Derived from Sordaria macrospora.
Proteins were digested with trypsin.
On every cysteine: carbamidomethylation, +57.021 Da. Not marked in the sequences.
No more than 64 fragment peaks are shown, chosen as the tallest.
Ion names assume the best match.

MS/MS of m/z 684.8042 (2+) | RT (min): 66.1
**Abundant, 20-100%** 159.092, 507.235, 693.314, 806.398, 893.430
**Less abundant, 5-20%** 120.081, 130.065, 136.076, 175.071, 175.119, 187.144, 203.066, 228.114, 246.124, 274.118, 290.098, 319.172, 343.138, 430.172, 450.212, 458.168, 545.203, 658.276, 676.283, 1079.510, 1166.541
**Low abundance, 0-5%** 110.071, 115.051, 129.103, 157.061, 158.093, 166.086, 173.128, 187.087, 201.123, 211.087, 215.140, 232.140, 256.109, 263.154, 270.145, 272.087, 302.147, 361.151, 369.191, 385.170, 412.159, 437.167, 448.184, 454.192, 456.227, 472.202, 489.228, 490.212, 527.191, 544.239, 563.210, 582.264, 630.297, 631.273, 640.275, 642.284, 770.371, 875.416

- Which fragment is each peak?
  y1-NH3 (158.093); imm(W) (159.092); internal-SL-CO (173.128); a2 (175.071); y1 (175.119); internal-SL (201.123); b2 (203.066); y2 (232.140); internal-SW-CO (246.124); internal-SW-H2O (256.109); b3-H2O (272.087); internal-SW (274.118); b3 (290.098); y3-NH3 (302.147); y3 (319.172); internal-SWS-H2O (343.138); internal-SWS (361.151); y4 (450.212); b4-H2O (458.168); y5-H2O (489.228); y5-NH3 (490.212); y5 (507.235); b5-H2O (545.203); b5 (563.210); y6 (693.314); y7 (806.398); y8-H2O (875.416); y8 (893.430); y9 (1079.510); y10 (1166.541)

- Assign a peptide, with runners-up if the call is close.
  SDSWSLWGMSGR
Confidence: high, 99%
Next best: nothing close

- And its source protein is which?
  BTB domain-containing protein (SMACR_07310, A0A8S8ZHR1), residues 1872 to 1883.

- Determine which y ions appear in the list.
  y1, y2, y3, y4, y5, y6, y7, y8, y9 and y10.

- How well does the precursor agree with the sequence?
  The theoretical value, m/z 684.8037, yields a relative error of +0.7 ppm.

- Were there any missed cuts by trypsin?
  No, none.